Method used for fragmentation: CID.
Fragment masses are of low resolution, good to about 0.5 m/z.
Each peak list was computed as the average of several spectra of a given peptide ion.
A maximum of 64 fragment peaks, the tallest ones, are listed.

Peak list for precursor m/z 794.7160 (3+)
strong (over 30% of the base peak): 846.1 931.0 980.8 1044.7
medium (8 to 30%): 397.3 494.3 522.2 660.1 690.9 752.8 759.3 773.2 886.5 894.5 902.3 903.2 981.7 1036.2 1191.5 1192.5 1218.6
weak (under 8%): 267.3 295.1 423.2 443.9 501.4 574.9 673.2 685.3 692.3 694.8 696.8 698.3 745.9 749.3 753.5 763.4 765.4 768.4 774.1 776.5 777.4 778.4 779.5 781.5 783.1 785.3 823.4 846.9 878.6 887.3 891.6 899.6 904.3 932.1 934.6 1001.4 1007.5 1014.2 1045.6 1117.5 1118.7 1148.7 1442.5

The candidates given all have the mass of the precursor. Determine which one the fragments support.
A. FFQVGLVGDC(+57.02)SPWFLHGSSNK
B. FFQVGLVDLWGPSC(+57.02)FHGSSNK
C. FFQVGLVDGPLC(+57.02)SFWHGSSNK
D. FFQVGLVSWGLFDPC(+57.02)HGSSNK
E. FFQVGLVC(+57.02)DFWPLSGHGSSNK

D, peptide FFQVGLVSWGLFDPC(+57.02)HGSSNK. Counting the matched b and y ions gives 10 for A, 11 for B, 10 for C, 19 for D and 13 for E.

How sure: secure
Assignments: 295.1 b2; 423.2 b3; 443.9 y8++; 494.3 a4; 501.4 y9++; 522.2 b4; 574.9 y10++; 660.1 y12++; 692.3 b6; 752.8 y13++; 846.1 y15++; 878.6 b8; 886.5 y8; 902.3 y16++; 931.0 y17++; 980.8 y18++; 1001.4 y9; 1044.7 y19++